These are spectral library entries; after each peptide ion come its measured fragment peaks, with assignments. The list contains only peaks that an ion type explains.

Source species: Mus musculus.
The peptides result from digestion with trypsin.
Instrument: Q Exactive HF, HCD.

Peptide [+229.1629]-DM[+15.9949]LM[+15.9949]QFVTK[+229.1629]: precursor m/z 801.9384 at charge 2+
230.170 | 100 whole tag
376.275 | 53 y1
345.197 | 48 b1
477.324 | 45 y2
428.234 | 30 b2-64
317.202 | 29 a1
541.319 | 23 b3-64
576.393 | 21 y3
723.461 | 20 y4
934.558 | 17 y6-64
492.233 | 12 b2
998.551 | 11 y6
120.081 | 10 imm(F)
851.520 | 9 y5
769.937 | 8 precursor-64^2
577.322 | 7 a3
834.493 | 7 y5-17
816.413 | 7 b5-64
460.297 | 7 y2-17
688.354 | 7 b4-64
963.480 | 6 b6-64
1047.641 | 5 y7-64
605.317 | 4 b3
Confidence: 99%

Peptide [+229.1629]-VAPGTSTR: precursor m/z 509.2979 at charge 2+
230.170 | 100 whole tag
400.276 | 57 b2
175.119 | 55 y1
329.238 | 47 b1
301.243 | 32 a1
618.321 | 31 y6
689.358 | 26 y7
158.092 | 23 y1-17
554.350 | 20 b4
601.294 | 17 y6-17
256.129 | 12 int. PGT
259.140 | 11 y2-17
655.398 | 11 b5
627.403 | 10 a5
672.330 | 9 y7-17
372.281 | 7 a2
155.082 | 7 int. PG
238.119 | 7 int. PGT-18
724.419 | 7 b6-18
742.431 | 6 b6
276.167 | 6 y2
171.077 | 6 int. TS-18
189.087 | 5 int. TS
343.161 | 5 int. PGTS
637.388 | 5 b5-18
363.198 | 5 y3
161.092 | 5 int. TS-28
327.166 | 4 int. APGT
671.349 | 4 y7-18
521.269 | 4 y5
226.119 | 4 int. APG
346.173 | 4 y3-17
Confidence: 99%

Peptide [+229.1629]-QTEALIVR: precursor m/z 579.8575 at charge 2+
175.119 | 100 y1
659.357 | 80 b4
230.170 | 66 whole tag
772.440 | 61 b5
588.319 | 36 b3
158.092 | 26 y1-17
571.392 | 26 y5
302.135 | 24 int. TEA
358.228 | 22 b1
801.483 | 18 y7
257.161 | 18 y2-17
330.233 | 17 a1
744.446 | 14 a5
185.165 | 11 int. IV-28
415.218 | 11 int. TEAL
274.188 | 10 y2
885.525 | 10 b6
459.276 | 9 b2
370.245 | 8 y3-17
213.160 | 7 int. IV
631.362 | 7 a4
231.098 | 7 int. TE
560.323 | 6 a3
500.356 | 6 y4
185.129 | 5 int. AL
298.212 | 5 int. ALI
700.435 | 5 y6
857.531 | 3 a6
157.108 | 3 y1-18
314.171 | 2 int. EAL
Confidence: 99%